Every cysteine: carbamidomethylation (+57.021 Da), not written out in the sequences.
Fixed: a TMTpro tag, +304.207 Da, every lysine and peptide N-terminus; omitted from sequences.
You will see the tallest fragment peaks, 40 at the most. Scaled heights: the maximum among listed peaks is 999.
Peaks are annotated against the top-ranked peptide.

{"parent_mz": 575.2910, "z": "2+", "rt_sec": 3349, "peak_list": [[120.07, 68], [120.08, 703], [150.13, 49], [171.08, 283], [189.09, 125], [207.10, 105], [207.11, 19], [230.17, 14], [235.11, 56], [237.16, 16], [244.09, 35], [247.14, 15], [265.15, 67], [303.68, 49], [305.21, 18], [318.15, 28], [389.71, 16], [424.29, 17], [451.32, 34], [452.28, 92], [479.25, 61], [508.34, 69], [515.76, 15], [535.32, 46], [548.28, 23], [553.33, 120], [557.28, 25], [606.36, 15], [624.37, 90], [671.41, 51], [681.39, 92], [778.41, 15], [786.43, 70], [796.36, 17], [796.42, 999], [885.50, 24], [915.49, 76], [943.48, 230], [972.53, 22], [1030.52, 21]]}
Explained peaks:
120.07 y1 +T
207.10 y2 +S
452.28 b1 +F
553.33 b2 +T
624.37 b3 +A
681.39 b4 +G
796.42 b5 +D
943.48 b6 +F
1030.52 b7 +S
189.09 y2-H2O
535.32 b2-H2O
606.36 b3-H2O
778.41 b5-H2O
424.29 a1
915.49 a6
207.11 FS-CO internal
235.11 FS internal
244.09 AGD internal
120.08 imm. F
305.21 whole tag
Potential peptides:
* FTAGDFST - near certain, 99%
PTMs: only the fixed ones; Elemental formula: C46[13C]7H77N9[15N]2O17; Calculated mass: 1148.5674 Da; Error: +0.0 ppm; Intensity explained: 76%; Species: Mus musculus; Neutral mass: 1148.567 Da; Peptide ends: one end was not made by the enzyme; Order not shown by the fragments: none

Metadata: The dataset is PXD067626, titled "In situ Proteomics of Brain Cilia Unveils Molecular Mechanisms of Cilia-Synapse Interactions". Origin (species): Mus musculus. Proteins were subjected to digestion with trypsin. The experiment used HCD for fragmentation.